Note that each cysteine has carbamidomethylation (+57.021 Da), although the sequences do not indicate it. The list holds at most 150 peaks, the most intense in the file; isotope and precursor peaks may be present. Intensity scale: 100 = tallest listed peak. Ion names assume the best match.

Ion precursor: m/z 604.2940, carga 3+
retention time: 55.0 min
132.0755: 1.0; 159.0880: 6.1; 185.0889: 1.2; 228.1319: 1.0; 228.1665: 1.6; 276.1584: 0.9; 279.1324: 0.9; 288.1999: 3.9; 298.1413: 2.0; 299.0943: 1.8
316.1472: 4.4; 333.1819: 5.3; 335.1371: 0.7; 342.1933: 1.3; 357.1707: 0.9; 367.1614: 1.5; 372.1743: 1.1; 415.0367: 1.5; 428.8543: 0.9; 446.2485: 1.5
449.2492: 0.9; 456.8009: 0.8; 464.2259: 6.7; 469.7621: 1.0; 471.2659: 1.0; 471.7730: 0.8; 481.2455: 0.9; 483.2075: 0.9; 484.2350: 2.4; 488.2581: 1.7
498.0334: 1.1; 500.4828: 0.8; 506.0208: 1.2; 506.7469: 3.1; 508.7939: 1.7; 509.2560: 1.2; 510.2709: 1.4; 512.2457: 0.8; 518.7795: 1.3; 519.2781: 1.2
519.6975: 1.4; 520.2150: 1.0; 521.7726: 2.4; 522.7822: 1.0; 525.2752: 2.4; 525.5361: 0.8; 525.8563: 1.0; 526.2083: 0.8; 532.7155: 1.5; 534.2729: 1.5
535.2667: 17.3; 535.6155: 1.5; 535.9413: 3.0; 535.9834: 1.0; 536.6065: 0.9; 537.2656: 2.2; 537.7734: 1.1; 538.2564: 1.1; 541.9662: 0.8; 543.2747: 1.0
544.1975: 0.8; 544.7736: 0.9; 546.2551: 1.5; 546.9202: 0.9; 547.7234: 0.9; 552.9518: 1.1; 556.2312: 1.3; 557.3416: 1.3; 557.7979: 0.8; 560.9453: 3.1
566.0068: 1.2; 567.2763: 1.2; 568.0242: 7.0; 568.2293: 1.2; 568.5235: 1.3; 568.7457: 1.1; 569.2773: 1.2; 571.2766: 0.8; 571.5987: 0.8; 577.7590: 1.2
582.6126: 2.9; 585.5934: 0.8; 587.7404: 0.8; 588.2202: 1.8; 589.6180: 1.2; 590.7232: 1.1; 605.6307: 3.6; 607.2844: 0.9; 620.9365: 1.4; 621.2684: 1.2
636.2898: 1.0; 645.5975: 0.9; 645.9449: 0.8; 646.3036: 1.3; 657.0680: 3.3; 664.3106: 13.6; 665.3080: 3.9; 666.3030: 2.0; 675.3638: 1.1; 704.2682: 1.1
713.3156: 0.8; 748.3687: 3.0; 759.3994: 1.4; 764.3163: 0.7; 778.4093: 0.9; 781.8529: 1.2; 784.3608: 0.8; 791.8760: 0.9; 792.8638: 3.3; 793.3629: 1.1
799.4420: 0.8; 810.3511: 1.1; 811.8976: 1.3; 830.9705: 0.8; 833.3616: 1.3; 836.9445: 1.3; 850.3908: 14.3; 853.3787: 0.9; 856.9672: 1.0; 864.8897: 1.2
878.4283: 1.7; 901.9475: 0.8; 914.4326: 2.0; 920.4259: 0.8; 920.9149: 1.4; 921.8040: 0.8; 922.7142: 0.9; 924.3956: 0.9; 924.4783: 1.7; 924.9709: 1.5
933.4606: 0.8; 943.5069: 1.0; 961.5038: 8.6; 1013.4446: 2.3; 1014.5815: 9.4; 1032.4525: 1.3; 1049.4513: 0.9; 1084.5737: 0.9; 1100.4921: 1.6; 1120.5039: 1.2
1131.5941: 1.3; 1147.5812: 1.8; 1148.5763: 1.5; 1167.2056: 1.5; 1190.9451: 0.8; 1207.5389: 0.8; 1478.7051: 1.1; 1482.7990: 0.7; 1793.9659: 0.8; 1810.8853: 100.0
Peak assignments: y4 464.2259; y5 535.2667; y6 664.3106; y7 850.3908; y8 1013.4446; y9 1100.4921; y15+++ 571.2766; b2 228.1665; b9 961.5038; b10 1147.5812; b13 1478.7051; y6-H2O 646.3036; y7-NH3 833.3616; p 1810.8853; y6 iso1 665.3080; b10 iso1 1148.5763
Best hit: VKPGTEVSYWEAMGTR
Posterior probability: 0.99
Modifications: none
Precursor mass error: -6.5 ppm
Explained intensity: 47%
Organism: Cuniculiplasma divulgatum

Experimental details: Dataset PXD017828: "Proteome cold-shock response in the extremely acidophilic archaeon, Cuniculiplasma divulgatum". The sample is from Cuniculiplasma divulgatum. The study asks how the acidophilic archaeon Cuniculiplasma divulgatum responds to a short cold shock. Triplicate exponential cultures grown at 37 °C were split; one half was placed at 0 °C for 3 h while the other half stayed at 37 °C, and intracellular proteomes were compared by label-free quantification. Sample conditions: strain: S5 (JCM 30642T); material: cells; medium: modified DSMZ medium 88. The proteins underwent trypsin digestion.